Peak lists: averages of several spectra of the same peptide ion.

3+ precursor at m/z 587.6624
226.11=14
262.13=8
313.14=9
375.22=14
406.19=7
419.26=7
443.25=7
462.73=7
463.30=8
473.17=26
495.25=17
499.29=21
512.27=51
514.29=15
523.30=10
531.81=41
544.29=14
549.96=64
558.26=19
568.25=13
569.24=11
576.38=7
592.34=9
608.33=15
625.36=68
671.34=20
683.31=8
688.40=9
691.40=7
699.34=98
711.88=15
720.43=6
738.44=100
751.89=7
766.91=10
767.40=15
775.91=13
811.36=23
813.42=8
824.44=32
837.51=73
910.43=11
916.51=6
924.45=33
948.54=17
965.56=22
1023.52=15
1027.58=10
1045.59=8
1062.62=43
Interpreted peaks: int. PQ (226.11) | y2 (262.13) | int. PQS (313.14) | y3 (375.22) | y7^2 (419.26) | int. VLLH (463.30) | int. PQSC(cam) (473.17) | y4-NH3 (495.25) | y4 (512.27) | y9-NH3^2 (523.30) | y9^2 (531.81) | y14^3 (549.96) | b5-H2O (568.25) | y5-NH3 (608.33) | y5 (625.36) | a6 (671.34) | int. PQSC(cam)LP (683.31) | int. PQVLLH (688.40) | b6 (699.34) | y12^2 (711.88) | y6-H2O (720.43) | y6 (738.44) | y13-H2O^2 (766.91) | y13-NH3^2 (767.40) | y13^2 (775.91) | y14^2 (824.44) | y7 (837.51) | b8 (924.45) | y8-NH3 (948.54) | y8 (965.56) | b9 (1023.52) | y9-NH3 (1045.59) | y9 (1062.62)
Proposed peptide: IPQSC(cam)LPQVLLHLDK (secure, 99%)
Monoisotopic mass: 1759.9655 Da
Bond coverage: 11 of 14

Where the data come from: The sample originates from Zea mays. Ions fragmented via CID.